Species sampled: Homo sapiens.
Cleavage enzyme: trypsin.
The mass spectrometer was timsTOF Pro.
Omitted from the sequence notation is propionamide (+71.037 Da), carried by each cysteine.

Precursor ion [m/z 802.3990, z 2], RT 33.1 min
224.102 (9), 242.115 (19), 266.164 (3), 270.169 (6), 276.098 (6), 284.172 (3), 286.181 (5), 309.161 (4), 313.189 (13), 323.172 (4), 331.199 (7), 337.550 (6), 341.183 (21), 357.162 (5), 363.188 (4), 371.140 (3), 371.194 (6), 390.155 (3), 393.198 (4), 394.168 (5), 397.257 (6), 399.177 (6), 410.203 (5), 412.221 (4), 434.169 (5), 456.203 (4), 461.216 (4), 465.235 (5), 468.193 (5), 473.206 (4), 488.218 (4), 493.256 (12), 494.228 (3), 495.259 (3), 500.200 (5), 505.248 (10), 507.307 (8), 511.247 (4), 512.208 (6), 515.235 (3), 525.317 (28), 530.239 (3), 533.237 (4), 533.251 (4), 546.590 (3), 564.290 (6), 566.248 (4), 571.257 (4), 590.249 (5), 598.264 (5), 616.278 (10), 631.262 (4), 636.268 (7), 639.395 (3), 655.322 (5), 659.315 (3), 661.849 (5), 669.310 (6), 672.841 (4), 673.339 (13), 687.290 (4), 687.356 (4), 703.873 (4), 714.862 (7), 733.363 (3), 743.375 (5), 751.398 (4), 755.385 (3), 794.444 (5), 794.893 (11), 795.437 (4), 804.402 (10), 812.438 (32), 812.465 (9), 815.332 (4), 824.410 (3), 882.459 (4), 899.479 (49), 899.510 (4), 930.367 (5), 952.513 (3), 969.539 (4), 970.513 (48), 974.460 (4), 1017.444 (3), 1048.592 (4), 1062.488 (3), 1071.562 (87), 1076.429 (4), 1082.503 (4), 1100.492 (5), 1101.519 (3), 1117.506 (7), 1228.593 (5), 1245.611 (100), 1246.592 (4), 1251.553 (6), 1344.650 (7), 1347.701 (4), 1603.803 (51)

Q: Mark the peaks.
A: 284.172 (y2 +HK) | 397.257 (y3 +L) | 525.317 (y4 +Q) | 812.438 (y6 +CL) | 899.479 (y7 +S) | 970.513 (y8 +A) | 1071.562 (y9 +T) | 1245.611 (y10 +C) | 672.841 (y11++ +V) | 533.237 (b5) | 507.307 (y4-H2O) | 882.459 (y7-NH3) | 952.513 (y8-H2O) | 1228.593 (y10-NH3) | 714.862 (y12-NH3++) | 242.115 (b3-H2O) | 341.183 (b4-H2O) | 515.235 (b5-H2O) | 616.278 (b6-H2O) | 1603.803 (precursor) | 434.169 (CTAS internal)

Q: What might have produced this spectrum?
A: GTTVCTASCLQLHK
Assignment confidence: very high

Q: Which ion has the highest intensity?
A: You are looking at y10 at m/z 1245.611, which corresponds to the last 10 residues (CTASCLQLHK), charge 1+.